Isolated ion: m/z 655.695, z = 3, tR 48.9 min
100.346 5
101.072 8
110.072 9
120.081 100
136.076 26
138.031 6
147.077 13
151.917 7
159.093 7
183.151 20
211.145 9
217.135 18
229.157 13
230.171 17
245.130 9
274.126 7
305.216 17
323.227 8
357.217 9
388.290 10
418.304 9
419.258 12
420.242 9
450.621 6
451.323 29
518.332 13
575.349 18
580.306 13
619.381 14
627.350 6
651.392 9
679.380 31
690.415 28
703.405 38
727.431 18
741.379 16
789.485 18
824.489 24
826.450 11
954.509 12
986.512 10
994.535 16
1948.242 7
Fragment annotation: 451.323 (y1 +K[TMTpro]), 727.431 (y3 +FE), 824.489 (y4 +P), 419.258 (b1 +[TMTpro]-N), 518.332 (b2 +V), 575.349 (b3 +G), 703.405 (b4 +Q), 994.535 (b7 +FSG), 954.509 (y5-NH3), 217.135 (internal FP-CO), 245.130 (internal FP), 101.072 (Q immonium), 120.081 (F immonium), 305.216 (tag ion)
Candidate: [TMTpro]-NVGQFSGFPFEK[TMTpro] (90%)
Chemical formula: C80[13C]14H139N17[15N]4O24
Calculated mass: 1964.0653 Da
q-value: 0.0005
From protein: Protein DEK (Dek, Q7TNV0)
Location: 130-141
Organism: Mus musculus
Observed mass: 1964.063 Da

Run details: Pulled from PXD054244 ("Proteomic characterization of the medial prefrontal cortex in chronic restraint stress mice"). Sample source (organism): Mus musculus. The sample: material: medial prefrontal cortex. Proteins were cut into peptides with trypsin. These spectra were measured on Orbitrap Fusion Lumos.